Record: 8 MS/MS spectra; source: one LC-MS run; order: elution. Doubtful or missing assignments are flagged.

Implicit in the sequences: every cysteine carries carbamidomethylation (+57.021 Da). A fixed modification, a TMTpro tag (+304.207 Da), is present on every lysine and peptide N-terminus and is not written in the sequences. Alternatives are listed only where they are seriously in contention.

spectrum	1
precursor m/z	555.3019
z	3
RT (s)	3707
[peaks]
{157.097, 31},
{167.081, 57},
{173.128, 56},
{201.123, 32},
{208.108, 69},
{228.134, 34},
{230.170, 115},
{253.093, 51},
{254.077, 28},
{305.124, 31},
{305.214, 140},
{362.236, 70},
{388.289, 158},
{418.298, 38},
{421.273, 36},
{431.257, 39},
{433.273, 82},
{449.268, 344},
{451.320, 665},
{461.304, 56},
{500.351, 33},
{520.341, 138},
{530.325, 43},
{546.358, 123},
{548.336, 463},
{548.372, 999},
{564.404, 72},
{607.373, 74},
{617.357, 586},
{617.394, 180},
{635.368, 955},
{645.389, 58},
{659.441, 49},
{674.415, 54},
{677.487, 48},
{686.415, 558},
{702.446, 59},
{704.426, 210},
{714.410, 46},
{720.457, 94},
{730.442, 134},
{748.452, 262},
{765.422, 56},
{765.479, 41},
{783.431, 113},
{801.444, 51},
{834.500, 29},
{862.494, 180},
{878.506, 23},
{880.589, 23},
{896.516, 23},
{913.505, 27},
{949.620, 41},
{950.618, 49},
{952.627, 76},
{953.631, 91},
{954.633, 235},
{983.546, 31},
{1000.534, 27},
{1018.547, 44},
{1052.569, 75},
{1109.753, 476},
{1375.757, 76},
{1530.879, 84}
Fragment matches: [(173.128, "internal SL-CO"), (201.123, "internal SL"), (228.134, "internal LN"), (305.214, "intact tag"), (362.236, "b1"), (421.273, "a2"), (431.257, "b2-H2O"), (449.268, "b2"), (451.320, "y1"), (520.341, "a3"), (530.325, "b3-H2O"), (548.336, "b3"), (548.372, "y2"), (607.373, "a4"), (617.357, "b4-H2O"), (617.394, "y3-H3PO4"), (635.368, "b4"), (704.426, "y4-H3PO4"), (720.457, "a5"), (730.442, "b5-H2O"), (748.452, "b5"), (834.500, "a6"), (862.494, "b6"), (1018.547, "b8-H3PO4")]
Plausible peptides:
#1 GSVSLNSS(+79.97)PK [good, 90%]
#2 GSVSLNS(+79.97)SPK [speculative, 5%]
The doubt is over which residue is modified.
Error: -0.0 ppm; From protein: Mitogen-activated protein kinase kinase kinase 20 (Map3k20, Q9ESL4); Order not fixed by the main ion series: S7-S8

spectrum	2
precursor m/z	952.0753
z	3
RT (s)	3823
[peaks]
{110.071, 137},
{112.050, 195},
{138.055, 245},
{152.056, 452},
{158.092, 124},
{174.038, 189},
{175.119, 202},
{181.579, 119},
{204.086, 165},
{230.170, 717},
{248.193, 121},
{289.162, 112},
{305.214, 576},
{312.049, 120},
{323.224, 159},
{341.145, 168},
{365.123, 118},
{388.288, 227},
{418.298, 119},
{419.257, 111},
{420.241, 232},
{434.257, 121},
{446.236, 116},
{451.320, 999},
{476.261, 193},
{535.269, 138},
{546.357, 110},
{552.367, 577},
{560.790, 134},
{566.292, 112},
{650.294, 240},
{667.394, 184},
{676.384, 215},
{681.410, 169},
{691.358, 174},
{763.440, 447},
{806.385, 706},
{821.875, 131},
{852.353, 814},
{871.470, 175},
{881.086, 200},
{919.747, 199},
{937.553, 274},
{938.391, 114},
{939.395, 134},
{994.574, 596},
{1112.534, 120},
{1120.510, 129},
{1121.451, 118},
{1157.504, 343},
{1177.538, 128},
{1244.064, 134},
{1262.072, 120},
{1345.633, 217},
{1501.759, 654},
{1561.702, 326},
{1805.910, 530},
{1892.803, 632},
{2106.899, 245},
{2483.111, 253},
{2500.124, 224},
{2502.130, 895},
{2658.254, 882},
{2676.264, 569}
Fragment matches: [(110.071, "Imm-H"), (305.214, "intact tag"), (420.241, "b1"), (451.320, "y1"), (535.269, "b2"), (552.367, "y2"), (650.294, "b3"), (667.394, "y3"), (852.353, "b5"), (1157.504, "b8-H3PO4"), (1501.759, "y10-H3PO4")]
Plausible peptides:
#1 DDDSDVHS(+79.97)PRYSFS(+79.97)DDTK [tentative, 50%]
#2 DDDSDVHS(+79.97)PRYS(+79.97)FSDDTK [speculative, 35%]
#3 something else [speculative, 15%]
The doubt is over which residue is modified.
From protein: Sorbin and SH3 domain-containing protein 1 (Sorbs1, Q62417)

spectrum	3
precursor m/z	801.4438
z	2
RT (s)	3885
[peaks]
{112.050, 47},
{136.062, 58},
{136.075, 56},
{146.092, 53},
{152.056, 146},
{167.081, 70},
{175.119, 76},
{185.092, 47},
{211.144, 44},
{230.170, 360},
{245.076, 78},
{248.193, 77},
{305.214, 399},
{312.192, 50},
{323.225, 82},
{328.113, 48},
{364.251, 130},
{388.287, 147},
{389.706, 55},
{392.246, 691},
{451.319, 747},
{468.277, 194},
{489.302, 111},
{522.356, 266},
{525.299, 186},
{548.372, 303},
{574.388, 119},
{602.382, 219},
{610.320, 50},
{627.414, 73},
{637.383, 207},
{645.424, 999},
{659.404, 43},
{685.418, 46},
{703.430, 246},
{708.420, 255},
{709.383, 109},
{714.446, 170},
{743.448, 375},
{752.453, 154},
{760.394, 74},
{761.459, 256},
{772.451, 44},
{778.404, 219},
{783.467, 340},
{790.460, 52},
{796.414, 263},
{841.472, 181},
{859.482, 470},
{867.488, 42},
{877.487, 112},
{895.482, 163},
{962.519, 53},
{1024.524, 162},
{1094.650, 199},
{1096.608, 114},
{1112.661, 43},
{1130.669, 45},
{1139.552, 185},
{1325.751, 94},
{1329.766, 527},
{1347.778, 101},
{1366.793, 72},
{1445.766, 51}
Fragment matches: [(305.214, "intact tag"), (312.192, "internal PIT"), (364.251, "a1"), (392.246, "b1"), (451.319, "y1"), (489.302, "b2"), (548.372, "y2"), (574.388, "a3"), (602.382, "b3"), (627.414, "y3-H2O"), (645.424, "y3"), (685.418, "b4-H2O"), (703.430, "b4"), (714.446, "y4-H3PO4"), (752.453, "p-H3PO4 2+"), (772.451, "b5-H2O"), (790.460, "b5"), (859.482, "b6-H3PO4"), (1112.661, "y8-H3PO4")]
Plausible peptides:
#1 SPITSS(+79.97)PPK [firm, 99%]
Error: +0.5 ppm; From protein: Protein lin-52 homolog (Lin52, Q8CD94); Order not fixed by the main ion series: none

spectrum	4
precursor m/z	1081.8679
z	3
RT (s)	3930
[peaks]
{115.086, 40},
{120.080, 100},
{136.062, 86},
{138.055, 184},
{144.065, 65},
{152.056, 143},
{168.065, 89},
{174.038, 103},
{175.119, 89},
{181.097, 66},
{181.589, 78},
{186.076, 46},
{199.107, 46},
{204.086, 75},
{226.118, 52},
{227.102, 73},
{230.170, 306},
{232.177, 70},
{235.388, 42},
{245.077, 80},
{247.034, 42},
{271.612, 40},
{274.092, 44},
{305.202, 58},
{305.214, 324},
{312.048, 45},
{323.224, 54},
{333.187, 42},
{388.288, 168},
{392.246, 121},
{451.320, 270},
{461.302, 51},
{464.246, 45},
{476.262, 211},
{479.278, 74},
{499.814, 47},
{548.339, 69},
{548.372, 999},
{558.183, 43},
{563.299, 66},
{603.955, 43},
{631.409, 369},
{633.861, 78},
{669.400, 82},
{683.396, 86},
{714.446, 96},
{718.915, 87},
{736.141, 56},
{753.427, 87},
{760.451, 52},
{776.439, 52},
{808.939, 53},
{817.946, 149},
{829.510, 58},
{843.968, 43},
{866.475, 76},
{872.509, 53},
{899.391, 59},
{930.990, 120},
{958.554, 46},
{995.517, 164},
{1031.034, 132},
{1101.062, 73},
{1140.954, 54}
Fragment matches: [(181.097, "internal PT-H2O"), (199.107, "internal PT"), (227.102, "internal EP"), (305.214, "intact tag"), (392.246, "b1"), (451.320, "y1"), (464.246, "y5 2+"), (479.278, "b2"), (548.339, "a3"), (548.372, "y2"), (631.409, "y3-H3PO4"), (633.861, "b6 2+"), (683.396, "b7 2+"), (718.915, "b8 2+"), (753.427, "b9-H3PO4 2+"), (817.946, "b10-H3PO4 2+"), (829.510, "y5-H3PO4"), (866.475, "b11-H3PO4 2+"), (930.990, "b12-H3PO4 2+"), (958.554, "internal PKEEVA"), (995.517, "b13-H3PO4 2+"), (1031.034, "b14-H3PO4 2+")]
Plausible peptides:
#1 SSPKEEVAS(+79.97)EPEEAASPTT(+79.97)PK [good, 95%]
Error: +0.0 ppm; From protein: Nucleolar protein 56 (Nop56, Q9D6Z1); Order not fixed by the main ion series: P3-E6, S9-S16, P17-T19

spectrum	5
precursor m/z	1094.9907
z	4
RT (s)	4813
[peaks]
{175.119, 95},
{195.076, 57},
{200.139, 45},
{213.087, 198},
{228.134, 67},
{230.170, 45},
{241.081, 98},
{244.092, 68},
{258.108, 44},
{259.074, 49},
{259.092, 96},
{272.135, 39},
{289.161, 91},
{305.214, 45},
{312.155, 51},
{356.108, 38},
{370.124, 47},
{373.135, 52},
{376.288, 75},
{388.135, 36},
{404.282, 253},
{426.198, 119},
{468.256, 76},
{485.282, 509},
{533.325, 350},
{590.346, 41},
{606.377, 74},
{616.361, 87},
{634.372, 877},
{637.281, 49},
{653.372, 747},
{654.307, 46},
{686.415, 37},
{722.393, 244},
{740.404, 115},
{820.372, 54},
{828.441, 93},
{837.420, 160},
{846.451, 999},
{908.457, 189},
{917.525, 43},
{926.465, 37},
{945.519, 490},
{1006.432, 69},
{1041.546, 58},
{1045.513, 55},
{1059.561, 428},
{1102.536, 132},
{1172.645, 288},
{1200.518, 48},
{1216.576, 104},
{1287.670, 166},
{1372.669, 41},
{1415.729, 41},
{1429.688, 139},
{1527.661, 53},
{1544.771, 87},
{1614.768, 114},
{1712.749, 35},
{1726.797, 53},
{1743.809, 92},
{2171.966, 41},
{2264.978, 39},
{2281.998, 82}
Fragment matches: [(175.119, "y1"), (200.139, "internal NL-CO"), (213.087, "internal PD"), (228.134, "internal NL"), (241.081, "internal EE-H2O"), (244.092, "internal DQ"), (258.108, "internal QE"), (259.092, "internal EE"), (272.135, "y2-NH3"), (289.161, "y2"), (305.214, "intact tag"), (312.155, "internal PDV"), (370.124, "internal EEE-H2O"), (373.135, "internal DQE"), (376.288, "a1"), (388.135, "internal EEE"), (404.282, "b1"), (426.198, "internal PDVN"), (468.256, "y4-NH3"), (485.282, "y4"), (533.325, "b2"), (606.377, "a3"), (616.361, "b3-H2O"), (634.372, "b3"), (653.372, "y6"), (654.307, "internal PDVNLD"), (722.393, "y7-H3PO4"), (820.372, "y7"), (828.441, "b5-H2O"), (837.420, "y8-H3PO4"), (846.451, "b5"), (908.457, "y9-H3PO4"), (917.525, "a6"), (945.519, "b6"), (1006.432, "y9"), (1041.546, "b7-H2O"), (1045.513, "y10-H3PO4"), (1059.561, "b7"), (1102.536, "y11-H3PO4"), (1172.645, "b8"), (1200.518, "y11"), (1216.576, "y12-H3PO4"), (1287.670, "b9"), (1372.669, "y14-H3PO4"), (1415.729, "b10"), (1429.688, "y15-H3PO4"), (1527.661, "y15"), (1544.771, "b11"), (1614.768, "y17-H3PO4"), (1712.749, "y17"), (1743.809, "y18-H3PO4")]
Plausible peptides:
#1 VETPDVNLDQEEEIQM(+15.99)ETDEGQGGVNGHADS(+79.97)PAPVNR [firm, 99%]
Error: -0.3 ppm; From protein: DNA replication licensing factor MCM6 (Mcm6, P97311); Order not fixed by the main ion series: P4-D5, E12-E20, G21-Q22, G23-N26, G27-H28, A29-D30, P32-A33, P34-V35

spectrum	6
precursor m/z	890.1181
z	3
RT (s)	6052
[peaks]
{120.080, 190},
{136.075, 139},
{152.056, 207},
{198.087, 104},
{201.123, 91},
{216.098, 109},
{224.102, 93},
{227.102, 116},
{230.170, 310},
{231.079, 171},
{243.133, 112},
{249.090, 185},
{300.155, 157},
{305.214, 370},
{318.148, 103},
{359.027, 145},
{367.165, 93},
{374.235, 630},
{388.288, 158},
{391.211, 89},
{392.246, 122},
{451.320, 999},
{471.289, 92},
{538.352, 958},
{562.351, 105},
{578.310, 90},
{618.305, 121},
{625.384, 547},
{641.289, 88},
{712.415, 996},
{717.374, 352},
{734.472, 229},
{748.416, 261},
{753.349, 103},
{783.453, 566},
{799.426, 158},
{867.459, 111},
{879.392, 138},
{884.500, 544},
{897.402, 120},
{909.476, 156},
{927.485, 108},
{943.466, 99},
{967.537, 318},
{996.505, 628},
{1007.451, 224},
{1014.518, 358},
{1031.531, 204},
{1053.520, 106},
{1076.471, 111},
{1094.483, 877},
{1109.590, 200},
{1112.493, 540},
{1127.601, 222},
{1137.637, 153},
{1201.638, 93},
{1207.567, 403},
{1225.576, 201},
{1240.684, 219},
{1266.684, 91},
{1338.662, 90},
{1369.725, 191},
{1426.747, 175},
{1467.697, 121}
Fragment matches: [(198.087, "internal SQ-H2O"), (201.123, "internal SL"), (216.098, "internal SQ"), (231.079, "internal M(+15.99)T-H2O"), (243.133, "internal LE"), (249.090, "internal M(+15.99)T"), (300.155, "internal LEG"), (305.214, "intact tag"), (318.148, "internal GIM(+15.99)"), (392.246, "b1"), (451.320, "y1"), (471.289, "b2-H2O"), (538.352, "y2"), (625.384, "y3"), (712.415, "y4"), (753.349, "b4"), (783.453, "y5"), (799.426, "b6-H3PO4"), (879.392, "b6-H2O"), (884.500, "y6"), (897.402, "b6"), (927.485, "b7-H3PO4"), (967.537, "y7-CH4SO"), (1007.451, "b7-H2O"), (1014.518, "b8-H3PO4"), (1031.531, "y7"), (1094.483, "b8-H2O"), (1112.493, "b8"), (1127.601, "b9-H3PO4"), (1137.637, "y9-CH4SO"), (1201.638, "y9"), (1207.567, "b9-H2O"), (1225.576, "b9"), (1240.684, "b10-H3PO4"), (1266.684, "y10-CH4SO"), (1338.662, "b10"), (1369.725, "b11-H3PO4"), (1426.747, "b12-H3PO4"), (1467.697, "b11")]
Plausible peptides:
#1 SPPS(+79.97)GSQSLLEGIM(+15.99)TASSSK [tentative, 55%]
#2 S(+79.97)PPSGSQSLLEGIM(+15.99)TASSSK [tentative, 40%]
The doubt is over which residue is modified.
From protein: 182 kDa tankyrase-1-binding protein (Tnks1bp1, P58871)

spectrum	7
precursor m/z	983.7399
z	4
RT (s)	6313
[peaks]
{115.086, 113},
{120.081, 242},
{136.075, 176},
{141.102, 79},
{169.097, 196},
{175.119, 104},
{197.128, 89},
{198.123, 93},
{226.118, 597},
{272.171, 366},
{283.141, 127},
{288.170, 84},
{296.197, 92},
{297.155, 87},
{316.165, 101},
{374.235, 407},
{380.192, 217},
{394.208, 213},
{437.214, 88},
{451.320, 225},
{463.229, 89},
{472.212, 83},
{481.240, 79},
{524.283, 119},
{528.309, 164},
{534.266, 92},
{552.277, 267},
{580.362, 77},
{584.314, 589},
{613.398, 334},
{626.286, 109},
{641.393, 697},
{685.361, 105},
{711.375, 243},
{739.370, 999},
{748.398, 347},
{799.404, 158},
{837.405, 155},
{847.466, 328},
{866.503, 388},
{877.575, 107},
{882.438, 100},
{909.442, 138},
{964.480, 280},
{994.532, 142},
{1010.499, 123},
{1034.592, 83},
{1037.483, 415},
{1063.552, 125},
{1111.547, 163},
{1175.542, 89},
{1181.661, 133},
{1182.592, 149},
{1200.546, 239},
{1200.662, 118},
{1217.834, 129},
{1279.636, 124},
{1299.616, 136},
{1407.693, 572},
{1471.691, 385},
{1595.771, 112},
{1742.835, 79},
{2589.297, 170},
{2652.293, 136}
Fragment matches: [(120.081, "Imm-F"), (175.119, "y1"), (272.171, "y2"), (283.141, "internal PGQ"), (296.197, "internal PVV"), (297.155, "internal QPA"), (316.165, "internal PAF"), (380.192, "internal PPGQ"), (394.208, "internal PQPA"), (472.212, "b1"), (481.240, "internal PPGQT"), (528.309, "b3-H3PO4"), (552.277, "internal PPGQTA"), (584.314, "y5"), (626.286, "b3"), (641.393, "b4-H3PO4"), (685.361, "y6"), (711.375, "a4"), (739.370, "b4"), (799.404, "y7"), (866.503, "b6-H3PO4"), (882.438, "y8-CH4SO"), (964.480, "b6"), (1010.499, "y9-CH4SO"), (1034.592, "b8-H3PO4"), (1111.547, "y10-CH4SO"), (1175.542, "y10"), (1181.661, "b9-H3PO4"), (1182.592, "y11-CH4SO"), (1279.636, "b9"), (1407.693, "y13-CH4SO"), (1471.691, "y13"), (1595.771, "y15-CH4SO"), (1742.835, "b14-NH3"), (2589.297, "y25-CH4SO")]
Plausible peptides:
#1 S(+79.97)PGLPQPAFPPGQTAPVVFSTPQATQM(+15.99)NTPSQPR [good, 90%]
Error: +0.1 ppm; From protein: Eukaryotic translation initiation factor 4 gamma 1 (Eif4g1, Q6NZJ6); Order not fixed by the main ion series: P2-G3, P5-Q6, P7-F9, P10-T21, P22-A24, T25-M27, P30-Q32

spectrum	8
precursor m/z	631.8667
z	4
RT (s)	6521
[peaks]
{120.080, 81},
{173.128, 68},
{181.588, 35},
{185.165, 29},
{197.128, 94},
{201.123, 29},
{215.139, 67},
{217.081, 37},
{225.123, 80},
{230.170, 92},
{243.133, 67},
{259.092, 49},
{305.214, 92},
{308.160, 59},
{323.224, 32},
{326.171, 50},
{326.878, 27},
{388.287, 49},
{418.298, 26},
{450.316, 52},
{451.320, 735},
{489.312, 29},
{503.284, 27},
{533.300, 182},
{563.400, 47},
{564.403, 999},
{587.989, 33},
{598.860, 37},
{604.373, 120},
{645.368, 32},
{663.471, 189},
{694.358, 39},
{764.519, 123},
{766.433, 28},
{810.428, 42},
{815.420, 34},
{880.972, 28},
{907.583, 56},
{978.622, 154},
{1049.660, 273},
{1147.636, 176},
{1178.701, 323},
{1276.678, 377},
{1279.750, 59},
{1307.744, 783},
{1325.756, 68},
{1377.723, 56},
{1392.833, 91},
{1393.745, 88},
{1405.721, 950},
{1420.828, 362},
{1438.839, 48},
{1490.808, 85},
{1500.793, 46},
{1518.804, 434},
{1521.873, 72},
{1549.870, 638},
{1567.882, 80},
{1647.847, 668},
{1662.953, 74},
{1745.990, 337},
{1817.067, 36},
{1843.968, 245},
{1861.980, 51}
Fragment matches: [(173.128, "internal TV-CO"), (197.128, "internal LT-H2O"), (201.123, "internal TV"), (215.139, "internal LT"), (225.123, "internal EL-H2O"), (243.133, "internal EL"), (259.092, "internal EE"), (305.214, "intact tag"), (451.320, "y1"), (503.284, "b3 2+"), (564.403, "y2"), (663.471, "y3"), (694.358, "b7-H2O 2+"), (764.519, "y4"), (815.420, "b9-H2O 2+"), (880.972, "b10 2+"), (907.583, "b3-H3PO4"), (978.622, "b4-H3PO4"), (1049.660, "b5-H3PO4"), (1147.636, "b5"), (1178.701, "b6-H3PO4"), (1276.678, "b6"), (1307.744, "b7-H3PO4"), (1377.723, "a7"), (1405.721, "b7"), (1420.828, "b8-H3PO4"), (1490.808, "a8"), (1500.793, "b8-H2O"), (1518.804, "b8"), (1549.870, "b9-H3PO4"), (1647.847, "b9"), (1662.953, "b10-H3PO4"), (1843.968, "b11-H2O"), (1861.980, "b11")]
Plausible peptides:
#1 TKS(+79.97)AAEELELTVLK [good, 90%]
#2 T(+79.97)KSAAEELELTVLK [speculative, 5%]
The doubt is over which residue is modified.
Error: -0.2 ppm; From protein: Alpha-catulin (Ctnnal1, O88327); Order not fixed by the main ion series: T1-S3

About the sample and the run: In terms of species, the sample is from Mus musculus. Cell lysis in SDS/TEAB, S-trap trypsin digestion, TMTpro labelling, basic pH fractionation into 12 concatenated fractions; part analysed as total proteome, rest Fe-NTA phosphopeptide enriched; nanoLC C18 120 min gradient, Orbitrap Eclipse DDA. Proteolysis: trypsin.